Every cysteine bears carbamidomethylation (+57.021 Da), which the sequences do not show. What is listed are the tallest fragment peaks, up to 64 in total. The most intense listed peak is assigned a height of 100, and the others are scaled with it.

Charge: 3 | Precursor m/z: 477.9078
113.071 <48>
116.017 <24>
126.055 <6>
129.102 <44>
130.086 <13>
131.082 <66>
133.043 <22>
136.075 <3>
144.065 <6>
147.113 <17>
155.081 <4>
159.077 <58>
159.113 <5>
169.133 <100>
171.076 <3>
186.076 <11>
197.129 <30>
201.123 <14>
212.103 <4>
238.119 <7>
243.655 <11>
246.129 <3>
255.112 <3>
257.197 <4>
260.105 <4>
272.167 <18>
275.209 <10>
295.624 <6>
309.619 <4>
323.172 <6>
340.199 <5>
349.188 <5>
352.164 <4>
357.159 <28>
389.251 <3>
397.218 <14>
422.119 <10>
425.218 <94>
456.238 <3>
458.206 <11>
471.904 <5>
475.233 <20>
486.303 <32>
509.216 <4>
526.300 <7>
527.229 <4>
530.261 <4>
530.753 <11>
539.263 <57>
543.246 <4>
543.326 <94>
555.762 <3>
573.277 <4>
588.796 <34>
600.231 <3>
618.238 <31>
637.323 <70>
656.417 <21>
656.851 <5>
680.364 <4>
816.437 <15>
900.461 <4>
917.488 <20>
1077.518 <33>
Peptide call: GTPVCTCIGPNKK - 0.99
Mods: only the fixed ones
Calculated monoisotopic mass: 1430.7010 Da
Matched intensity: 81%
Cleavages seen: 10 of 12
Taxon: Nematostella vectensis
Neutral mass: 1430.702 Da
Ion assignments: y1 = 147.113, y2 = 275.209, y3 = 389.251, y4 = 486.303, y4(2+) = 243.655, y5 = 543.326, y5(2+) = 272.167, y7 = 816.437, y8 = 917.488, y9 = 1077.518, y9(2+) = 539.263, y10(2+) = 588.796, y11(2+) = 637.323, y11(3+) = 425.218, b2 = 159.077, y1-18 = 129.102, y1-17 = 130.086, y2-18 = 257.197, y5-17 = 526.300, y8-17 = 900.461, y9-18(2+) = 530.261, y9-17(2+) = 530.753, b3-18 = 238.119, a2 = 131.082, precursor-18(3+) = 471.904, internal GP = 155.081, internal PV-28 = 169.133, internal PV = 197.129, internal PN = 212.103, internal VC = 260.105, internal PNK = 340.199, internal PVC = 357.159, internal GPNK = 397.218, internal CTC = 422.119, internal TPVC = 458.206, internal PVCTC = 618.238, imm(C(cam)) = 133.043

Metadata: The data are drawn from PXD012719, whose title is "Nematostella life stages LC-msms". Sampled organism(s): Nematostella vectensis. Proteins were digested with trypsin. How were the spectra acquired? On Q Exactive, using HCD.